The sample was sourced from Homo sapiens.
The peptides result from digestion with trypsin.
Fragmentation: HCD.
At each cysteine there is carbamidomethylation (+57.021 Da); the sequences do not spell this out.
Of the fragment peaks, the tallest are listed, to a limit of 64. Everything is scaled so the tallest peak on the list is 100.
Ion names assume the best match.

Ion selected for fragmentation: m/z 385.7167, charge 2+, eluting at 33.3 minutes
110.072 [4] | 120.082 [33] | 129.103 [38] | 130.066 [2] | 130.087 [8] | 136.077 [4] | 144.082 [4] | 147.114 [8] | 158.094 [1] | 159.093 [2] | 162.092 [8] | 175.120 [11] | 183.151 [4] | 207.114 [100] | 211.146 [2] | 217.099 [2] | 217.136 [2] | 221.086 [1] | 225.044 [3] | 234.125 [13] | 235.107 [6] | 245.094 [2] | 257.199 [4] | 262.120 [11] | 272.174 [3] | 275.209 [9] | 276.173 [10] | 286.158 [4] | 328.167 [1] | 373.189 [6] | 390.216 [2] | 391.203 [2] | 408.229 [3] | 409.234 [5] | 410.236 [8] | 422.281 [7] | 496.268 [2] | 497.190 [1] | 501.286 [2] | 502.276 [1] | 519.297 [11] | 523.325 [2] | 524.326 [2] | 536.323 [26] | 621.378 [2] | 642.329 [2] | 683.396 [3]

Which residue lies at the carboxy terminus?
Residue: lysine (K).

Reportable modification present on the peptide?
None to report.

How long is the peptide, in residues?
Residue count: 6.

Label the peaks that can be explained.
207.114 a2
129.103 y1-H2O
120.082 immonium F
536.323 y4
234.125 int. FN-CO
519.297 y4-NH3
262.120 int. FN
276.173 int. FK
275.209 y2
130.087 y1-NH3
147.114 y1
422.281 y3
235.107 b2
257.199 y2-H2O
683.396 y5
217.099 b2-H2O
390.216 int. NFK

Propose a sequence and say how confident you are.
#1 SFNFKK (prob. 99%)

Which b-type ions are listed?
b2.

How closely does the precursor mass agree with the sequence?
Theoretical m/z 385.7134; mass error +8.5 ppm.